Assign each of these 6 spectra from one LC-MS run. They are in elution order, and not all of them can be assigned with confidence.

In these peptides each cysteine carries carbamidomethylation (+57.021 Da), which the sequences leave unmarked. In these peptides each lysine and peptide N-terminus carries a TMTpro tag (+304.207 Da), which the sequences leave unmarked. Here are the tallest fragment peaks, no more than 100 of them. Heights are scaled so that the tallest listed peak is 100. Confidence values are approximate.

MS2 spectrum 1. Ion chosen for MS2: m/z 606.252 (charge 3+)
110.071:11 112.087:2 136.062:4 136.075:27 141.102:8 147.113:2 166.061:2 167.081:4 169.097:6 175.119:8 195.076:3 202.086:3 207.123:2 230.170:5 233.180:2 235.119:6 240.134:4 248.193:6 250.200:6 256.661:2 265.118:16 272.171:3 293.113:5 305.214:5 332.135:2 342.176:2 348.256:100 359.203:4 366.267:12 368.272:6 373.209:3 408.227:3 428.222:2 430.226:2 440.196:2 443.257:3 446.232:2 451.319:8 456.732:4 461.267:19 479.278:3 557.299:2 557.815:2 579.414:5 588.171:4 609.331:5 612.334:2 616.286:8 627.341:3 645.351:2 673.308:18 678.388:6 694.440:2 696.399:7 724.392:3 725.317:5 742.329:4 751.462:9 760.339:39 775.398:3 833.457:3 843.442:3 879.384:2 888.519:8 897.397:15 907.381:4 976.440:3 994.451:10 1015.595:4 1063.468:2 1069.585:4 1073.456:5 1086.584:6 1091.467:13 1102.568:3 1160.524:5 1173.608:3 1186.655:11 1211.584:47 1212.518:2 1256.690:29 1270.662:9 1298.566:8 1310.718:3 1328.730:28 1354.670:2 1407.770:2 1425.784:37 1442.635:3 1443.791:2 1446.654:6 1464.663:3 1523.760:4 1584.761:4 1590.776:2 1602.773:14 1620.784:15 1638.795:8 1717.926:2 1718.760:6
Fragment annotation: {"175.119": "y_1 +R", "359.203": "y_3 +PS", "616.286": "y_5 +PC", "673.308": "y_6 +G", "760.339": "y_7 +S", "897.397": "y_8 +H", "994.451": "y_9 +P", "342.176": "y_3-NH3", "742.329": "y_7-H2O", "879.384": "y_8-H2O", "440.196": "y_8-H2O 2+", "976.440": "y_9-H2O", "1063.468": "y_10-H3PO4", "1160.524": "y_11-H3PO4", "461.267": "b_2-H3PO4", "725.317": "b_4-H3PO4", "110.071": "immonium H", "112.087": "immonium R-NH3", "305.214": "whole tag"}
Match: SS[+79.9663]PS[+79.9663]PHSGPCPSR
Est. probability: 75%
Other possibilities: S[+79.9663]SPS[+79.9663]PHSGPCPSR [25%]
Same sequence; the site is what is uncertain.

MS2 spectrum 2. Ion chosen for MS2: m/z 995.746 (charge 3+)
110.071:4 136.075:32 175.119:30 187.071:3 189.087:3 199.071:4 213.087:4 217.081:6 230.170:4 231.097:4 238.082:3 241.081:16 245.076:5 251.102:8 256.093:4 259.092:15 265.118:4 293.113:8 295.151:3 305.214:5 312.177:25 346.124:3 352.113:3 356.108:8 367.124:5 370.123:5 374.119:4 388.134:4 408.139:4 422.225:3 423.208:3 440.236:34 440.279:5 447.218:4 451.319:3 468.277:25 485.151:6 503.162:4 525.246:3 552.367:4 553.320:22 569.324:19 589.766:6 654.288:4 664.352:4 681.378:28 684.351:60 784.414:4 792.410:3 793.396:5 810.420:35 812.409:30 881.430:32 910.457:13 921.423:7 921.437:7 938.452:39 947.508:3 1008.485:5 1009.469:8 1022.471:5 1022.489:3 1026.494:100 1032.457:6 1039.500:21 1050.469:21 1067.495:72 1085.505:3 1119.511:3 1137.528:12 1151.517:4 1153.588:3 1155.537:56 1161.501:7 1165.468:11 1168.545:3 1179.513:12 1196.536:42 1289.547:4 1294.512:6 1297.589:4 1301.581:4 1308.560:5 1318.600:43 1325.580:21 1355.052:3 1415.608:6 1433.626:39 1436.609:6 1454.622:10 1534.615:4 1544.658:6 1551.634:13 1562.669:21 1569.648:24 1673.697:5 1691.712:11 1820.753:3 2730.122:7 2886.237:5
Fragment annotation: {"175.119": "y_1 +R", "312.177": "y_2 +H", "440.236": "y_3 +Q", "553.320": "y_4 +I", "681.378": "y_5 +Q", "810.420": "y_6 +E", "1026.494": "y_8 +SE", "1155.537": "y_9 +E", "1318.600": "y_10 +Y", "1433.626": "y_11 +D", "1562.669": "y_12 +E", "1691.712": "y_13 +E", "1820.753": "y_14 +E", "468.277": "b_1 +Y", "569.324": "b_2 +T", "684.351": "b_3 +D", "812.409": "b_4 +Q", "1165.468": "b_7 +S[+79.9663]GE", "1294.512": "b_8 +E", "295.151": "y_2-NH3", "422.225": "y_3-H2O", "423.208": "y_3-NH3", "664.352": "y_5-NH3", "792.410": "y_6-H2O", "793.396": "y_6-NH3", "1008.485": "y_8-H2O", "1009.469": "y_8-NH3", "1137.528": "y_9-H2O", "1301.581": "y_10-NH3", "1415.608": "y_11-H2O", "1544.658": "y_12-H2O", "1673.697": "y_13-H2O", "881.430": "b_5-H3PO4", "938.452": "b_6-H3PO4", "1067.495": "b_7-H3PO4", "1196.536": "b_8-H3PO4", "1325.580": "b_9-H3PO4", "1454.622": "b_10-H3PO4", "1569.648": "b_11-H3PO4", "440.279": "a_1", "784.414": "a_4", "187.071": "int(GE)", "189.087": "int(TD-CO)", "199.071": "int(TD-H2O)", "217.081": "int(TD)", "231.097": "int(EE-CO)", "241.081": "int(EE-H2O)", "245.076": "int(ED)", "259.092": "int(EE)", "265.118": "int(YE-CO)", "293.113": "int(YE)", "346.124": "int(ESE)", "356.108": "int(EED-H2O)", "370.123": "int(EEE-H2O)", "374.119": "int(EED)", "388.134": "int(EEE)", "408.139": "int(EDY)", "503.162": "int(EEED)", "110.071": "immonium H", "136.075": "immonium Y", "305.214": "whole tag"}
Match: YTDQS[+79.9663]GEEEEDYESEEQIQHR
Est. probability: 99%
Elemental formula: C114[13C]7H179N30[15N]2O54P
Calculated monoisotopic mass: 2984.2158 Da
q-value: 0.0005
Residues the ladder does not order: S5-E7, S14-E15

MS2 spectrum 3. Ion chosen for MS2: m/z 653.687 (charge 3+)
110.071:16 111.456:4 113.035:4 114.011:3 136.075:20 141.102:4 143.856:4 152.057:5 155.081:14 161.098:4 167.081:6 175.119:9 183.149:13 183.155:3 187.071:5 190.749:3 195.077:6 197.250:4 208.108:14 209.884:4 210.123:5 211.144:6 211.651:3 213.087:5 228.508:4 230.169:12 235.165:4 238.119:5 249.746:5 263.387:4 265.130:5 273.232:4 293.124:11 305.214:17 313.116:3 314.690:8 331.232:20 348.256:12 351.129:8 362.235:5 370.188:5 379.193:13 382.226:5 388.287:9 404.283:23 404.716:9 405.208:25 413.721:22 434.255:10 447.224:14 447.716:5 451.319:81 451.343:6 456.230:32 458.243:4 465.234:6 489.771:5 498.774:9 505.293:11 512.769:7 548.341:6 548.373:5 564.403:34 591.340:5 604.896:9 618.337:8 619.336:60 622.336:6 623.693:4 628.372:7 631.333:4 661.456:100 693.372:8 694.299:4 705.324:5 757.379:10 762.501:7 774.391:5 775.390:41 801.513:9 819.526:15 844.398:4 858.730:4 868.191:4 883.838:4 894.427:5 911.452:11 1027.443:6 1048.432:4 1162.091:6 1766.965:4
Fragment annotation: {"451.319": "y_1 +K", "564.403": "y_2 +L", "661.456": "y_3 +P", "331.232": "y_3 2+", "762.501": "y_4 +T", "819.526": "y_5 +G", "434.255": "b_1 +E", "505.293": "b_2 +A", "619.336": "b_3 +N", "1027.443": "b_7", "801.513": "y_5-H2O", "618.337": "y_9-H2O 2+", "775.390": "b_5-H3PO4", "591.340": "a_3", "155.081": "int(PG)", "183.149": "int(PL-CO)", "211.144": "int(PL)", "305.214": "whole tag"}
Match: EANSS[+79.9663]PGLGTPLK
Est. probability: 80%
Other possibilities: EANS[+79.9663]SPGLGTPLK [20%]
Same sequence; the site is what is uncertain.

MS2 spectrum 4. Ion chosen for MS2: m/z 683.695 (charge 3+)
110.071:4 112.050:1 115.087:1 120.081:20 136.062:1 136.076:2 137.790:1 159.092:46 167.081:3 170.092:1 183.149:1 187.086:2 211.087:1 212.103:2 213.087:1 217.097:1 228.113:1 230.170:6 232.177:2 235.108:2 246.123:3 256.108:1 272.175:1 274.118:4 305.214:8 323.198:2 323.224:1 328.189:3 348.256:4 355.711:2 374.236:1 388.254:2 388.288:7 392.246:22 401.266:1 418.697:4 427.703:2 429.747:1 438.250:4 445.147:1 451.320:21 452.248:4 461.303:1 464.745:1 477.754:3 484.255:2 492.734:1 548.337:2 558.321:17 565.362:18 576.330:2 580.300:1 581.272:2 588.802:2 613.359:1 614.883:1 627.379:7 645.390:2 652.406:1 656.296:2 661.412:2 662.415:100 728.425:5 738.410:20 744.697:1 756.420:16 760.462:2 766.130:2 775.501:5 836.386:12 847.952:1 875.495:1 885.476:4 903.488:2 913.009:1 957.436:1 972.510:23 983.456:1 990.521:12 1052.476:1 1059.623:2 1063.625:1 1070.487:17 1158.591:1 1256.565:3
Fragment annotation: {"451.320": "y_1 +K", "565.362": "y_2 +N", "662.415": "y_3 +P", "775.501": "y_4 +L", "388.254": "y_4 2+", "392.246": "b_1 +S", "656.296": "b_3 +PS[+79.9663]", "548.337": "y_2-NH3", "645.390": "y_3-NH3", "323.198": "y_3-NH3 2+", "558.321": "b_3-H3PO4", "756.420": "b_5-H3PO4", "836.386": "b_5-H2O", "903.488": "b_6-H3PO4", "983.456": "b_6-H2O", "990.521": "b_7-H3PO4", "1070.487": "b_7-H2O", "1256.565": "b_8-H2O", "461.303": "a_2", "212.103": "int(PN)", "217.097": "int(FS-H2O)", "235.108": "int(FS)", "246.123": "int(SW-CO)", "256.108": "int(SW-H2O)", "274.118": "int(SW)", "484.255": "int(SWLP)", "120.081": "immonium F", "159.092": "immonium W", "305.214": "whole tag"}
Match: SPS[+79.9663]PTFSWLPNK
Est. probability: 95%
Elemental formula: C80[13C]14H144N17[15N]4O27P
Calculated monoisotopic mass: 2048.0629 Da
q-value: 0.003
Residues the ladder does not order: P2-S3, P4-W8

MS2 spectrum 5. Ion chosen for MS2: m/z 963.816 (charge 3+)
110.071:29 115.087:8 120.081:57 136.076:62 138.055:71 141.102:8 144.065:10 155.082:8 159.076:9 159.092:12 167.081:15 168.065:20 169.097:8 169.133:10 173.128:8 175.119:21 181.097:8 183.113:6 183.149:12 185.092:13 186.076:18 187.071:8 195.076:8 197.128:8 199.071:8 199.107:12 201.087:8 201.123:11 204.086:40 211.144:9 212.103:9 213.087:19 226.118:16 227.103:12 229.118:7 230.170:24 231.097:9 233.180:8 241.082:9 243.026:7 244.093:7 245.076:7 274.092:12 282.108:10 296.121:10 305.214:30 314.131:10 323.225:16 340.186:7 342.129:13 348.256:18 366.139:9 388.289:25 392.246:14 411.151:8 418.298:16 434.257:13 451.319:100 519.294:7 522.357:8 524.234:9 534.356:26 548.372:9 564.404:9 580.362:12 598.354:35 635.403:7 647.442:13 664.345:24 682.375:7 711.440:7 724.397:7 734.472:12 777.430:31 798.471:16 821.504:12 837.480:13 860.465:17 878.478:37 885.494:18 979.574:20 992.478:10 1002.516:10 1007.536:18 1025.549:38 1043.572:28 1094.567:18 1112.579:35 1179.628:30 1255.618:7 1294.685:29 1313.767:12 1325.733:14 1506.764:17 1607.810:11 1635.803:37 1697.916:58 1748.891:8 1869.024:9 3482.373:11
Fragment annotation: {"451.319": "y_1 +K", "598.354": "y_2 +M[+15.9949]", "711.440": "y_3 +I", "798.471": "y_4 +S", "1043.572": "y_7 +GTS", "434.257": "b_1 +E", "664.345": "b_3 +TE", "777.430": "b_4 +L", "878.478": "b_5 +T", "1025.549": "b_6 +F", "1112.579": "b_7 +S", "534.356": "y_2-CH4SO", "647.442": "y_3-CH4SO", "734.472": "y_4-CH4SO", "821.504": "y_5-CH4SO", "979.574": "y_7-CH4SO", "860.465": "b_5-H2O", "1007.536": "b_6-H2O", "1094.567": "b_7-H2O", "1294.685": "b_9-H3PO4", "1506.764": "b_11-H3PO4", "1635.803": "b_12-H3PO4", "1748.891": "b_13-H3PO4", "342.129": "int(PDE)", "120.081": "immonium F", "305.214": "whole tag"}
Match: ETELTFSLS[+79.9663]PDELGTSSIM[+15.9949]K
Est. probability: 99%
Elemental formula: C110[13C]14H204N23[15N]4O46PS
Calculated monoisotopic mass: 2888.4263 Da
Residues the ladder does not order: T2-E3, L8-L13, G14-S16

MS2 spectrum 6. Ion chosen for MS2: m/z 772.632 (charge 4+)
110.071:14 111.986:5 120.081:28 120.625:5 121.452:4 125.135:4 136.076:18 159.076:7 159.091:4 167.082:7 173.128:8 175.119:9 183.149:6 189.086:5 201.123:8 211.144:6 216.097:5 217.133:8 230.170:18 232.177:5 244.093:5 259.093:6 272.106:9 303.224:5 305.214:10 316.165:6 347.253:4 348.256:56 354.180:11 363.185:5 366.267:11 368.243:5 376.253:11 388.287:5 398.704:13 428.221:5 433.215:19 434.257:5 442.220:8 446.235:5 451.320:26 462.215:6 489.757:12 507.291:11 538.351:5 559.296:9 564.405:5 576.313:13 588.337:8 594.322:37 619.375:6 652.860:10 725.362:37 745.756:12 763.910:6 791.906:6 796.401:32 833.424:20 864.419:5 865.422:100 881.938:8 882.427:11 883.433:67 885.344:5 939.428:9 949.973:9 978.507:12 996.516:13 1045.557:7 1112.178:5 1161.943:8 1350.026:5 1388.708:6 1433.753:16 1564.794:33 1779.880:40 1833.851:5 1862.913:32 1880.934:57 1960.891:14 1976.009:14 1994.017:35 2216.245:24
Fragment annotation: {"451.320": "y_1 +K", "368.243": "y_3 2+ +RQ", "939.428": "y_12 2+", "376.253": "b_1 +A", "507.291": "b_2 +M", "594.322": "b_3 +S", "725.362": "b_4 +M", "796.401": "b_5 +A", "883.433": "b_6 +S", "996.516": "b_7 +I", "588.337": "y_7-H3PO4 2+", "652.860": "y_8-H3PO4 2+", "1433.753": "y_9-H3PO4", "1564.794": "y_10-H3PO4", "833.424": "y_11-H3PO4 2+", "1779.880": "y_12-H3PO4", "1880.934": "y_13-H3PO4", "1960.891": "y_13-H2O", "1994.017": "y_14-H3PO4", "576.313": "b_3-H2O", "865.422": "b_6-H2O", "978.507": "b_7-H2O", "348.256": "a_1", "159.076": "int(AS)", "173.128": "int(SI-CO)", "201.123": "int(SI)", "216.097": "int(TN)", "259.093": "int(EE)", "305.214": "whole tag"}
Match: AMSMASILTNTMEELEES[+79.9663]RQK
Est. probability: 99%
Elemental formula: C113[13C]14H218N29[15N]4O46PS3
Calculated monoisotopic mass: 3086.4985 Da
Residues the ladder does not order: L8-T9, N10-S18, R19-Q20

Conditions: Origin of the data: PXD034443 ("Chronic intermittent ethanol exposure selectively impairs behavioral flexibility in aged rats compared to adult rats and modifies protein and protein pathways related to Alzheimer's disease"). The sample under study is from Rattus norvegicus. Sample conditions: material: hippocampus; time: aged (70 weeks old at start); extract: phosphopeptide enrichment; tmt mix: ethanol gavage and water gavage rats; fraction: 11. The digesting enzyme was trypsin. The peptides were measured on Q Exactive HF.